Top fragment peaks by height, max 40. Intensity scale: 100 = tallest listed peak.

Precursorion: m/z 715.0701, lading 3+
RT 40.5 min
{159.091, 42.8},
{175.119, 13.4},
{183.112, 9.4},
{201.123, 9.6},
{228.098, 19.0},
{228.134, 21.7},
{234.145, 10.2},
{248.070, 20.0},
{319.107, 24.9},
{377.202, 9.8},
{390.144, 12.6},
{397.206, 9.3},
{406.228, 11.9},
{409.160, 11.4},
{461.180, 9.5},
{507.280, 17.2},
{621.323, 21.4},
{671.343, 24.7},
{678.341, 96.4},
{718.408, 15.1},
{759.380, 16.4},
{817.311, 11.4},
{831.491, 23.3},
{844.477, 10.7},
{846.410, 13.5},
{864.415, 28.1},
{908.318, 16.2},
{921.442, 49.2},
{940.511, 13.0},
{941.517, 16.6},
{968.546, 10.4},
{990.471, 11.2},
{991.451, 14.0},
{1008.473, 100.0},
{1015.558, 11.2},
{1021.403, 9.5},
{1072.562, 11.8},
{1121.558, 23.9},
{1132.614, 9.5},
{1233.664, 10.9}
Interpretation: INLDKLNVTDSVINKVTEK (0.90)
Molecular formula: C93H163N25O32; Calculated monoisotopic mass: 2142.1896 Da; Mass error: -0.5 ppm; Matched intensity: 14%; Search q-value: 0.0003; Residues whose order the peaks leave open: L3-D4, K5-V8, D10-V12, N14-V16, T17-K19
Ion assignments: {"y3": 377.202, "y6": 718.408, "y7": 831.491, "y10": 1132.614, "y11": 1233.664, "y15++": 844.477, "y18++": 1015.558, "b2": 228.134}

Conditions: The material is from Homo sapiens. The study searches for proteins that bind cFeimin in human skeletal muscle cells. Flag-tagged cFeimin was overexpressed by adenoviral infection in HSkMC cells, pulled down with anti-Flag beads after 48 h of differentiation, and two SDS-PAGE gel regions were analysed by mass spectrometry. The digest was prepared with trypsin. The peptide ions were fragmented by HCD; the mass spectrometer was Orbitrap Fusion.